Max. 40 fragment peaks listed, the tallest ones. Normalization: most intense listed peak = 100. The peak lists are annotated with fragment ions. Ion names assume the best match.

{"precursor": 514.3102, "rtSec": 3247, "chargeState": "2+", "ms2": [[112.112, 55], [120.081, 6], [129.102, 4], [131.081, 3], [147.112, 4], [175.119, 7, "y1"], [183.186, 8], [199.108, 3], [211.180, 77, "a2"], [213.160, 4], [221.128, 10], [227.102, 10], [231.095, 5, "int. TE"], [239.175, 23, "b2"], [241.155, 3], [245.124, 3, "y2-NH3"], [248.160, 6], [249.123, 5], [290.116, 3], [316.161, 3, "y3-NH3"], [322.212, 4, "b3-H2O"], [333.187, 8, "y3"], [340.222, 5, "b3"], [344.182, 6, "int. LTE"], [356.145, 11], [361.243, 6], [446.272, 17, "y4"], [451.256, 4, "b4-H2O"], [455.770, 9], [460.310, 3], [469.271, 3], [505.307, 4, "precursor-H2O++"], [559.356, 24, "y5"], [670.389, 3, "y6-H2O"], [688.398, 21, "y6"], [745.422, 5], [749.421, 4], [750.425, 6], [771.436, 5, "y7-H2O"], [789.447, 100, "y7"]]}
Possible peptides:
1) (+26)-VLTEIIASR (medium, 80%)
Precursor neutral mass: 1026.606 Da

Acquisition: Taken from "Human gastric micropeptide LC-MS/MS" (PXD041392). In terms of species, the sample is from Homo sapiens. The study seeks to identify noncanonical micropeptides translated from small open reading frames, including those from noncoding RNAs, using a large predicted-ORF reference library and ultrafiltration-enriched tandem mass spectrometry. Samples include normal gastric tissue, gastric cancer tissue and gastric cancer cell lines; detected peptides were further studied by CRISPR screening for roles in cell proliferation. Recorded for this sample: extract: 3-10 kDa ultrafiltration fraction. Protease for the digest: trypsin. Fragmentation was carried out by HCD, with Orbitrap Fusion Lumos as the instrument.